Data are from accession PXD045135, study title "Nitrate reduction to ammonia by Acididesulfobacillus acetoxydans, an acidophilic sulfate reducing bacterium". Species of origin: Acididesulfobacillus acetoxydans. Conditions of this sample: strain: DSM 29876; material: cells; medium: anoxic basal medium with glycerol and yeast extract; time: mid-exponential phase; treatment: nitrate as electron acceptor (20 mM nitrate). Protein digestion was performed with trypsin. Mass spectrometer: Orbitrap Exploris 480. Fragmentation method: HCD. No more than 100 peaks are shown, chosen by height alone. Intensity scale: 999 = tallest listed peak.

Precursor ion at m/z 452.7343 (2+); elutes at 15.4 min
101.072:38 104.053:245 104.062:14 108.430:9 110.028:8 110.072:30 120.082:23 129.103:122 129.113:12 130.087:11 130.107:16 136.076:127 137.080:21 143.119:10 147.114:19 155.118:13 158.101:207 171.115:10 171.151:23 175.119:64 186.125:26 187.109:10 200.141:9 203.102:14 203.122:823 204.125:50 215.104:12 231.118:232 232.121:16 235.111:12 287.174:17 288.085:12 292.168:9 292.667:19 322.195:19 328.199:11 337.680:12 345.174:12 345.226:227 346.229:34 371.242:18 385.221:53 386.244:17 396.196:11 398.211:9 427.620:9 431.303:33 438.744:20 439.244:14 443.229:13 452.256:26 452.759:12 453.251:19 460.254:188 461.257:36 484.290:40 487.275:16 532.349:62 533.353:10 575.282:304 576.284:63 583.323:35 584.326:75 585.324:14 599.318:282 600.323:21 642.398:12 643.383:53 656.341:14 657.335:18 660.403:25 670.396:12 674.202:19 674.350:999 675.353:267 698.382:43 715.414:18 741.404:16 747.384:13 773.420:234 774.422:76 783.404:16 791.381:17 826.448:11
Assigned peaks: {"175.119": "y1", "345.226": "y3", "460.254": "y4", "575.282": "y5", "674.350": "y6", "337.680": "y6++", "773.420": "y7", "231.118": "b2", "328.199": "y3-NH3", "443.229": "y4-NH3", "656.341": "y6-H2O", "203.122": "a2", "143.119": "internal-GL-CO", "171.115": "internal-GL", "187.109": "internal-VD-CO", "215.104": "internal-VD", "288.085": "internal-DDG", "104.053": "imm(M)", "129.113": "imm(R)", "204.125": "a2 13C", "232.121": "b2 13C", "346.229": "y3 13C", "461.257": "y4 13C", "576.284": "y5 13C", "675.353": "y6 13C", "774.422": "y7 13C"}
Peptide: MVVDDGLR, probability 0.99
Chemical formula: C37H65N11O13S
Monoisotopic mass: 903.4484 Da
Mass error: +6.2 ppm
Species: Acididesulfobacillus acetoxydans
Precursor neutral mass: 903.454 Da
Another precursor seems to contribute: RIDVDVQTGKVK/3 at m/z 453.27, with y1 147.114, b3 385.221, y4 431.303, b4 484.290, y5 532.349, b5 599.318, b7 826.448